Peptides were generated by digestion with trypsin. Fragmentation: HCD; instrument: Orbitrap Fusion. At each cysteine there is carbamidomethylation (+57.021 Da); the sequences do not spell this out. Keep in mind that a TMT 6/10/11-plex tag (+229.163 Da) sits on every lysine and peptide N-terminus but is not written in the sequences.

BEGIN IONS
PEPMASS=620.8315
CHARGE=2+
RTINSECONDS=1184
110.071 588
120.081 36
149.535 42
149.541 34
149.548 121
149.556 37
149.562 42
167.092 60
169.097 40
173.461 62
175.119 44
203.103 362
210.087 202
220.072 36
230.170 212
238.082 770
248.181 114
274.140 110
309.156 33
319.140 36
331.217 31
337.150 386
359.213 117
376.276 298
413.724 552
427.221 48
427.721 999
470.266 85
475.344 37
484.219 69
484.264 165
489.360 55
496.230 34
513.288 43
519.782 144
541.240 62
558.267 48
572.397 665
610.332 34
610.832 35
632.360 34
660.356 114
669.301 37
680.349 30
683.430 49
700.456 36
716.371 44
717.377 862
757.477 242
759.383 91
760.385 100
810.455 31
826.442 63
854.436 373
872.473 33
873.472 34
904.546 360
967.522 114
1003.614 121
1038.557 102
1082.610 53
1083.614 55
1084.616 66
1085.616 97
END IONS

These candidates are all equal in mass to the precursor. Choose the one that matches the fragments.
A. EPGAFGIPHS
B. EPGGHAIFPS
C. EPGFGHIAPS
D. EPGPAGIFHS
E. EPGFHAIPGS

C, EPGFGHIAPS. Tally of matched b and y ions: 2 for A, 5 for B, 12 for C, 3 for D and 3 for E.

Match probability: 98%
Annotated peaks: {"y2": 203.103, "y3": 274.140, "b1": 359.213, "b3": 513.288, "b4": 660.356, "b5": 717.377, "b6": 854.436, "b6^2": 427.721, "b7": 967.522, "b7^2": 484.264, "b8": 1038.557, "b8^2": 519.782, "a1": 331.217, "a4": 632.360, "a6": 826.442, "int. AP": 169.097, "int. PGFGH": 496.230, "imm. H": 110.071, "imm. F": 120.081, "intact tag": 230.170}